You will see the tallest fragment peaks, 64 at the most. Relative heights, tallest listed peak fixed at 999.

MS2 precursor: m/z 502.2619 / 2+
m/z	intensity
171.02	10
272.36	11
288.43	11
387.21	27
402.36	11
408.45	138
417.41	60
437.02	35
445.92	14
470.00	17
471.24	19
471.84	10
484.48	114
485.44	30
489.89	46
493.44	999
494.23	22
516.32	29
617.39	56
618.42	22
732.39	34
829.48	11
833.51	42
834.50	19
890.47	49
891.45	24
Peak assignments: 402.36 is y3, 516.32 is y4, 617.39 is y5, 732.39 is y6, 833.51 is y7, 417.41 is y7^2, 890.47 is y8, 387.21 is b4, 829.48 is b8, 408.45 is y7-H2O^2, 493.44 is prec-H2O^2, 618.42 is y5 13C, 834.50 is y7 13C, 891.45 is y8 13C
Potential peptides:
#1 IGTDTNNIR - 99%
Matched intensity: 82%; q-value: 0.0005; Precursor neutral mass: 1002.509 Da; Order not shown by the fragments: N7-I8

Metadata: Species in the dataset: Bathymodiolus thermophilus and Bathymodiolus azoricus. Recorded for this sample: material: gill tissue. Digest: trypsin. MS2 resolution: low (0.5 m/z tolerance).